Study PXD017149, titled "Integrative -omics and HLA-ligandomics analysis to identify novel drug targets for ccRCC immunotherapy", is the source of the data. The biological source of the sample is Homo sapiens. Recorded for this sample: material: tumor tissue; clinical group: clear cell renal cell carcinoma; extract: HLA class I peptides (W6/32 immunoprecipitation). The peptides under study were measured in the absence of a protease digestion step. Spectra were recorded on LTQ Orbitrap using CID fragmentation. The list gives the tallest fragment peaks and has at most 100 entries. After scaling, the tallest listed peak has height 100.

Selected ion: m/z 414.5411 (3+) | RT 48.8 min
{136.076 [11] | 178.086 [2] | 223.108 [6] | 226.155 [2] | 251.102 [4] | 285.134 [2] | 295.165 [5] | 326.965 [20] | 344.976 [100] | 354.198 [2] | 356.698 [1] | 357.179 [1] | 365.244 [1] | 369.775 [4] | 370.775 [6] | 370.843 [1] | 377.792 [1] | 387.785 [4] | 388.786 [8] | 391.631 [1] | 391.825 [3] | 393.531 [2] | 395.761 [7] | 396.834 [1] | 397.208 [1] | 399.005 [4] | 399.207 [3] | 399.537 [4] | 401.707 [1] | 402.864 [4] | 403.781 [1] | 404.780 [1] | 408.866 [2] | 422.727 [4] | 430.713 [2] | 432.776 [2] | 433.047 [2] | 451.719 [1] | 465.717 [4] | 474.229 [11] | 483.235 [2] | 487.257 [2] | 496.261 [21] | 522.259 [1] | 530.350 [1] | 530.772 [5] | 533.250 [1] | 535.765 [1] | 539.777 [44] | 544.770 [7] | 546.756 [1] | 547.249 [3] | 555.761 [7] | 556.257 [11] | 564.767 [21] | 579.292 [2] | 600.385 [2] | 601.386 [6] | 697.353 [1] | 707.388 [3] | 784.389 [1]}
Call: YSFHKFHYL
How sure: almost certain, 99%
Chemical formula: C63H80N14O13; Theoretical neutral mass: 1240.6029 Da; Share of listed intensity explained: 35%; Protein: HLA class II histocompatibility antigen, DP alpha 1 chain (HLA-DPA1, P20036); Species: Homo sapiens
Peak annotations:
mz,ion
539.777,y8^2
496.261,y7^2
474.229,b7^2
136.076,imm(Y)
555.761,b8^2
223.108,a2
295.165,y2
530.772,y8-H2O^2
422.727,y6^2
465.717,b7-NH3^2
251.102,b2
547.249,b8-NH3^2
707.388,y5
408.866,precursor-NH3^3
354.198,y5^2
579.292,y4
546.756,b8-H2O^2